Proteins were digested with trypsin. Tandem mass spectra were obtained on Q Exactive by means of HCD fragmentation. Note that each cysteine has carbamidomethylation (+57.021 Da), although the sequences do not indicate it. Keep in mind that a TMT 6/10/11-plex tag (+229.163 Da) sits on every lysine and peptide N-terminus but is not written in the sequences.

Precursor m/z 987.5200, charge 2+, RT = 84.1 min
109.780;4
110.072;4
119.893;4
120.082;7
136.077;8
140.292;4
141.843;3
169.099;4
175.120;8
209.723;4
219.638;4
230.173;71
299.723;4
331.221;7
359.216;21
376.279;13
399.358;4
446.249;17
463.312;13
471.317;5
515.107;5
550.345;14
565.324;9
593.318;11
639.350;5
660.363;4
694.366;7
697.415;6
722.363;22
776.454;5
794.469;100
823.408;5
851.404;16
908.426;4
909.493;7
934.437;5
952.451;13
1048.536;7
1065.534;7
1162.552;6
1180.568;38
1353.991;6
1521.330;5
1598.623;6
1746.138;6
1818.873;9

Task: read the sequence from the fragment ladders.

Charge 2+ and m/z 987.5200 put the neutral mass of the precursor at 1973.025 Da.

Stepping through the y ions from the C-terminus, beginning from water plus a proton (19.018):
y1 376.279: +357.261 = K(+229.16)
y2 463.312: +87.033 = S
y3 550.345: +87.033 = S
y4 697.415: +147.070 = F
y5 794.469: +97.054 = P
y6 909.493: +115.024 = D
From the last y ion up to MH+: 1064.54 = a gap of unknown composition

In the b series, reading runs from the N-terminus and begins at a proton (1.007):
b1 359.216: +358.209 = E with the terminal +229.16
b2 446.249: +87.033 = S
b3 593.318: +147.069 = F
b4 722.363: +129.045 = E
b5 851.404: +129.041 = E
b6 952.451: +101.047 = T
b7 1065.534: +113.083 = L/I
b8 1180.568: +115.034 = D

The matched sequence, ESFEETLDPFSSK, has a theoretical mass of 1973.004 Da. The ladders do not distinguish L from I.

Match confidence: firm
Annotated peaks:
immonium F	120.082
cleaved tag	230.173
a1+	331.221
b1+	359.216
y1+	376.279
b2+	446.249
y2+	463.312
y3+	550.345
a3+	565.324
b3+	593.318
a4+	694.366
y4+	697.415
b4+	722.363
y5-H2O+	776.454
y5+	794.469
a5+	823.408
b5+	851.404
y6+	909.493
b6-H2O+	934.437
b6+	952.451
b7+	1065.534
b8-H2O+	1162.552
b8+	1180.568